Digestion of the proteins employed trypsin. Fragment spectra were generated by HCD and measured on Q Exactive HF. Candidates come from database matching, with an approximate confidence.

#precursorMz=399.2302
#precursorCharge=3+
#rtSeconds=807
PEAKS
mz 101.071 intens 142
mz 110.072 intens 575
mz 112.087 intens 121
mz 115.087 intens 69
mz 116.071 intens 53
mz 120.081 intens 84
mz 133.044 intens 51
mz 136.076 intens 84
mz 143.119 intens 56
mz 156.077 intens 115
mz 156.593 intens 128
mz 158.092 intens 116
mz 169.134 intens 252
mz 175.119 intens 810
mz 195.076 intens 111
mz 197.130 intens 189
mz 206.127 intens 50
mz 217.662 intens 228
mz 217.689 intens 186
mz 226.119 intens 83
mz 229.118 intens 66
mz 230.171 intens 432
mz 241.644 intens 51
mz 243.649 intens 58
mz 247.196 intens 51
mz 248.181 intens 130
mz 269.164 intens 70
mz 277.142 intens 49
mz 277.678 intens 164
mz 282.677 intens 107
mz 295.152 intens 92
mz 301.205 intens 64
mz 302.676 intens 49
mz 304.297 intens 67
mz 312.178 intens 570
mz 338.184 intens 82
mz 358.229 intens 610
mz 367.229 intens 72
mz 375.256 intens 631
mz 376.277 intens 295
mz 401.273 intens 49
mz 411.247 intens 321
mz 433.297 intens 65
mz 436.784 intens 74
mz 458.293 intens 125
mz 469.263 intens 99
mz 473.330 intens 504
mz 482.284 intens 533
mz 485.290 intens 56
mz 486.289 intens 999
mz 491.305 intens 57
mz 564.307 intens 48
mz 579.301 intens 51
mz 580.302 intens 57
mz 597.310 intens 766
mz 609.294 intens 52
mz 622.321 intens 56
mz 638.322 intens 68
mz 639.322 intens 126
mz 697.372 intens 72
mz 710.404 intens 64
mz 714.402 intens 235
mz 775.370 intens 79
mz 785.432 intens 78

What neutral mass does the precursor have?
By the relation M = (m/z − 1.00728) × 3, M is 1194.669 Da.

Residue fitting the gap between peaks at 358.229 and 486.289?
The observed gap, 128.060, agrees with the residue mass of glutamine (Q), 128.059.

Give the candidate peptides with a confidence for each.
[TMT6plex]-QQLDAVHR
Certainty: 99%

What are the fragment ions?
b(2) (486.289), y(1) (175.119), y(5) (597.310), b(1) (358.229), imm H (110.072), y(2) (312.178), y(4) (482.284), intact tag (230.171), y(3) (411.247), b(4) (714.402), imm Q (101.071), y(2)++ (156.593), a(2) (458.293), imm R-NH3 (112.087), y(1)-NH3 (158.092), b(2)-NH3 (469.263), y(2)-NH3 (295.152), b(5) (785.432), b(4)-NH3 (697.372), internal LD (229.118), y(4)++ (241.644), y(5)-H2O (579.301), y(3)++ (206.127)

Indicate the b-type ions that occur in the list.
b1, b2, b4 and b5.

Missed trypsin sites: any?
Missed sites: 0.

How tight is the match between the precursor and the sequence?
m/z calculated: 399.2297. Resulting error: +1.3 ppm.